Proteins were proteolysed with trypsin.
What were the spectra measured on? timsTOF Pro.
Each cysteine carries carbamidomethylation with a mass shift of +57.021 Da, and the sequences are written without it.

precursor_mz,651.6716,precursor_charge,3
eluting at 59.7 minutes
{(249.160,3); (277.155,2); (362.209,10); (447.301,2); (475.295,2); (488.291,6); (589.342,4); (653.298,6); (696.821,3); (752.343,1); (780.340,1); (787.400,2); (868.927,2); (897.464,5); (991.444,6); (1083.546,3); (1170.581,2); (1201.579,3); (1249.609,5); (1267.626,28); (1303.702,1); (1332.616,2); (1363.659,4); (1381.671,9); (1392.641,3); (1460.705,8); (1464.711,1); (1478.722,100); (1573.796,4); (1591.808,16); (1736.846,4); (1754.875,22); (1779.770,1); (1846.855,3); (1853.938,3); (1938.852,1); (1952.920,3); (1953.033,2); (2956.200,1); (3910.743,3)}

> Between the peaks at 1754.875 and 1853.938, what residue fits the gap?
They sit 99.063 apart, and that matches valine (V) (residue mass 99.068).

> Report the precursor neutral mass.
Evaluating 3 × (m/z − 1.00728) gives 1951.993 Da.

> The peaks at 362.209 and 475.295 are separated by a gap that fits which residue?
The spacing of 113.086 matches leucine or isoleucine (L/I), whose residue mass is 113.084.

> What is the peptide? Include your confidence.
1) VVYLPNPSWGNHTPIMK (secure)

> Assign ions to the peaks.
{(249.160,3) [int. YL-CO]; (277.155,2) [int. YL]; (362.209,10) [b(3)]; (447.301,2) [a(4)]; (475.295,2) [b(4)]; (488.291,6) [y(4)]; (589.342,4) [y(5)]; (653.298,6) [none]; (696.821,3) [none]; (752.343,1) [none]; (780.340,1) [none]; (787.400,2) [y(14)-H2O(2+)]; (868.927,2) [y(15)-H2O(2+)]; (897.464,5) [y(8)]; (991.444,6) [none]; (1083.546,3) [y(9)]; (1170.581,2) [y(10)]; (1201.579,3) [none]; (1249.609,5) [y(11)-H2O]; (1267.626,28) [y(11)]; (1303.702,1) [none]; (1332.616,2) [none]; (1363.659,4) [y(12)-H2O]; (1381.671,9) [y(12)]; (1392.641,3) [none]; (1460.705,8) [y(13)-H2O]; (1464.711,1) [none]; (1478.722,100) [y(13)]; (1573.796,4) [y(14)-H2O]; (1591.808,16) [y(14)]; (1736.846,4) [y(15)-H2O]; (1754.875,22) [y(15)]; (1779.770,1) [none]; (1846.855,3) [none]; (1853.938,3) [y(16)]; (1938.852,1) [none]; (1952.920,3) [none]; (1953.033,2) [none]; (2956.200,1) [none]; (3910.743,3) [none]}

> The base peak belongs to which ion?
The ion observed at m/z 1478.722 is y(13). It represents the last 13 residues (PNPSWGNHTPIMK), charge 1+.